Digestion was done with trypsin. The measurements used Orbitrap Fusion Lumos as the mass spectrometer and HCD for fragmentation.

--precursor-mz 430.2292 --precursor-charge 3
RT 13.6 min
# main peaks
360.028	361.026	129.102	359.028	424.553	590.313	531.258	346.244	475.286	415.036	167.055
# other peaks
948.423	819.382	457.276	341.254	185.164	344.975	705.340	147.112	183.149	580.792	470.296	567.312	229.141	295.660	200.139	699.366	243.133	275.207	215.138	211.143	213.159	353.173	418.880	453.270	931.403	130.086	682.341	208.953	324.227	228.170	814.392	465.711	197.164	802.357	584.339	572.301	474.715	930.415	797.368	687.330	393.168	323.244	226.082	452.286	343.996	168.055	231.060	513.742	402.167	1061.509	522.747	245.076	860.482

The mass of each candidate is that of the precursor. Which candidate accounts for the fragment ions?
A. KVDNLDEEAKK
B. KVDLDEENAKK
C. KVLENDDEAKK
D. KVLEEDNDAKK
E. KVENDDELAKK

C
Matching the b and y ions to the spectrum gives 9 for A, 7 for B, 20 for C, 12 for D and 7 for E.

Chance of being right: 0.99
Peak labels:
mz,ion
147.112,y1
275.207,y2
346.244,y3
475.286,y4
590.313,y5
295.660,y5²⁺
705.340,y6
353.173,y6²⁺
819.382,y7
948.423,y8
474.715,y8²⁺
1061.509,y9
531.258,y9²⁺
580.792,y10²⁺
228.170,b2
341.254,b3
470.296,b4
584.339,b5
699.366,b6
814.392,b7
129.102,y1-H2O
130.086,y1-NH3
457.276,y4-H2O
229.141,y4-H2O²⁺
572.301,y5-H2O
687.330,y6-H2O
802.357,y7-NH3
930.415,y8-H2O
931.403,y8-NH3
465.711,y8-H2O²⁺
522.747,y9-NH3²⁺
211.143,b2-NH3
323.244,b3-H2O
324.227,b3-NH3
452.286,b4-H2O
453.270,b4-NH3
567.312,b5-NH3
682.341,b6-NH3
797.368,b7-NH3
424.553,parent-NH3³⁺
185.164,VL-CO internal
200.139,AK internal
213.159,VL internal
215.138,LE-CO internal
231.060,DD internal
243.133,LE internal
245.076,DE internal